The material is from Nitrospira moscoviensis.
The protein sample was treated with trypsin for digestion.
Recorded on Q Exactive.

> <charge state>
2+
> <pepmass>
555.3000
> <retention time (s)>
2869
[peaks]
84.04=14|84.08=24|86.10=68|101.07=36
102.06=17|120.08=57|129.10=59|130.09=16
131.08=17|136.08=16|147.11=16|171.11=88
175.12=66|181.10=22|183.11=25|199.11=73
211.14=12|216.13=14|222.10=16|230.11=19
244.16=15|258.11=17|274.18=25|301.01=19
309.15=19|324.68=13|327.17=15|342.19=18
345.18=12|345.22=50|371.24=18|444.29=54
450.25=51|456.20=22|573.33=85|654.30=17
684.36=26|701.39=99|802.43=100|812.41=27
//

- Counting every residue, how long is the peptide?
  10 residues in total.

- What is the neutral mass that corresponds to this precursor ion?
  By the relation M = (m/z − 1.00728) × 2, M is 1108.585 Da.

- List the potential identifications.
  (-17.03)-QVPTQEVAVR
Chance of being right: 99%

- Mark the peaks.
  y7 802.43
y6 701.39
internal VA 171.11
y5 573.33
internal PT 199.11
y1 175.12
y4 444.29
y8^2+ 450.25
y3 345.22
imm(Q) 101.07
y6-NH3 684.36
y2 274.18
a2 183.11
internal PT-H2O 181.10
internal PTQE 456.20
internal TQ 230.11
internal PTQ-H2O 309.15
y6-H2O^2+ 342.19
imm(E) 102.06
internal QE 258.11
internal PTQ 327.17
a1 84.04

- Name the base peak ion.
  m/z 802.43 is assigned as y7, that is, the last 7 residues (TQEVAVR), charge 1+.

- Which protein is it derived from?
  histidine kinase (NITMOv2_3631, A0A0K2GGD8), residues 636 to 645.

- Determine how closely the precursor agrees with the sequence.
  Since the calculated m/z is 555.3011, the error works out to -2.0 ppm.

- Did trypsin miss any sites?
  None.